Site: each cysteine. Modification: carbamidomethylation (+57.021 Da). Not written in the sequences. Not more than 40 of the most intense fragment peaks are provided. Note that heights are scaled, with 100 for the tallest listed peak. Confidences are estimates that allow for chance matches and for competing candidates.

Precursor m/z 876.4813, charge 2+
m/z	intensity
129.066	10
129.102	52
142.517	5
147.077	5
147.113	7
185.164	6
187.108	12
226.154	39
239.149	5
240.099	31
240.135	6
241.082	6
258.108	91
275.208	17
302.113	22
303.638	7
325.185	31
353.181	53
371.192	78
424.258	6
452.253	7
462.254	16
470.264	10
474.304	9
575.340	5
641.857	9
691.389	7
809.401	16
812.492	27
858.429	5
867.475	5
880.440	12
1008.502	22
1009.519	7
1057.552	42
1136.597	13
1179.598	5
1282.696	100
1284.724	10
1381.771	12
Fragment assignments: 129.10 (y1-H2O); 147.11 (y1); 226.15 (int(PK)); 240.10 (b2-H2O); 241.08 (b2-NH3); 258.11 (b2); 275.21 (y2); 353.18 (b3-H2O); 371.19 (b3); 452.25 (b4-H2O); 470.26 (b4); 474.30 (y4); 641.86 (y11^2); 691.39 (y12^2); 867.48 (p-H2O^2); 1057.55 (y9); 1179.60 (b10); 1282.70 (y11); 1381.77 (y12)
Best candidate: EQIVPKPEEEVAQKK
Assignment confidence: secure, 99%
Modifications: none | Chemical formula: C77H130N20O26 | Bond coverage: 8 of 14 | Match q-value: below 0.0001 | Protein: Large ribosomal subunit protein uL22 (RPL17, P18621) | Location: 154-168

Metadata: The study covers Caenorhabditis elegans and Homo sapiens. Digest: trypsin. Instrument and fragmentation method: Q Exactive HF, HCD.